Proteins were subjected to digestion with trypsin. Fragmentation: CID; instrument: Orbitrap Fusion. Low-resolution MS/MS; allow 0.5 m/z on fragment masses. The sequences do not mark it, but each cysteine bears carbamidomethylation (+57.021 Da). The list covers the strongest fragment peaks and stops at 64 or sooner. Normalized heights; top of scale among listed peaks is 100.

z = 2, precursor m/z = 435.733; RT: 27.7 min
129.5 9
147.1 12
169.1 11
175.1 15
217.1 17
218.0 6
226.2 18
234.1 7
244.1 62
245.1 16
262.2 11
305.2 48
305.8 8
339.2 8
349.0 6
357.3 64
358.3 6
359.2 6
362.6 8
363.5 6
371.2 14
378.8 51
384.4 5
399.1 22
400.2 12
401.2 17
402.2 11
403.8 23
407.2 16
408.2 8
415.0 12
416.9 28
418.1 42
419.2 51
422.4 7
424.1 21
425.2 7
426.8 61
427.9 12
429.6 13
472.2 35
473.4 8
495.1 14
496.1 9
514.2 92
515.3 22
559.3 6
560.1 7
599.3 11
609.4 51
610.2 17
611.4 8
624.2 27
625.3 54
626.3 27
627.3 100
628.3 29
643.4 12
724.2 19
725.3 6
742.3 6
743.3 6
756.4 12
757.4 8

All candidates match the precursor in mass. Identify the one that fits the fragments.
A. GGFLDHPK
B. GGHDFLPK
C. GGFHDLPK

Option: C; peptide: GGFHDLPK. For the b and y ions, the match counts are 12 for A, 10 for B and 15 for C.

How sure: 99%
What each peak is:
627.3	b6
514.2	b5
357.3	y3
244.1	y2
426.8	precursor-H2O++
609.4	y5
378.8	y6++
305.2	y5++
472.2	y4
628.3	b6 13C
515.3	b5 13C
399.1	b4
724.2	b7
226.2	y2-H2O
610.2	y5 13C
407.2	y7++
371.2	a4
756.4	y6
147.1	y1
599.3	a6
262.2	b3
339.2	y3-H2O
234.1	a3
358.3	y3 13C
725.3	b7 13C